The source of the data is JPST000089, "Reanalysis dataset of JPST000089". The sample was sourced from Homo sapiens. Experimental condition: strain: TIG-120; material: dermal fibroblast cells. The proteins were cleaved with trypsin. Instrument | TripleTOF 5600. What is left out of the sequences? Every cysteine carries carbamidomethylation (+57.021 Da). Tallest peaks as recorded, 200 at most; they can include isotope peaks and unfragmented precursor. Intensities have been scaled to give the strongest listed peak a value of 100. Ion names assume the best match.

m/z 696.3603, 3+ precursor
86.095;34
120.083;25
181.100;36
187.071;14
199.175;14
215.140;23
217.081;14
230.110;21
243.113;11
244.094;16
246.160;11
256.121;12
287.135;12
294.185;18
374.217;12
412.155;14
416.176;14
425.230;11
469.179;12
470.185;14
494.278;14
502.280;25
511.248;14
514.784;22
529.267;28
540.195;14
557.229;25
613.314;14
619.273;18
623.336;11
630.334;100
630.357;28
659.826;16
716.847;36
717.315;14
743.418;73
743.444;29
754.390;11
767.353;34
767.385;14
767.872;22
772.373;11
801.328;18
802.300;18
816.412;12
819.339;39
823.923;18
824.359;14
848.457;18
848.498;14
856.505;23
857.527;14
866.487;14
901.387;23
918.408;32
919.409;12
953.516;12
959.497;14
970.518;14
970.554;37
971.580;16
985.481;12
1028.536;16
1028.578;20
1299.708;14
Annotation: y2 +AR (246.160), y3 +Q (374.217), y4 +Q (502.280), y5 +Q (630.334), y6 +L (743.418), y7 +L (856.505), y8 +N (970.554), y11 +TDL (1299.708), b2 +DA (187.071), b4 +TQ (416.176), b5 +L (529.267), y5-NH3 (613.314), y8-NH3 (953.516), b5-H2O (511.248), immonium L/I (86.095)
Peptide: DATQLVCTDLNLLQQQAR (0.99)
Chemical formula: C86H147N27O31S
Mass error: +5.4 ppm
Backbone bonds with an ion: 11 of 17
Organism: Homo sapiens
Observed mass: 2086.059 Da
Residues whose order the peaks leave open: D1-A2, T3-Q4, V6-C7, T8-L10, A17-R18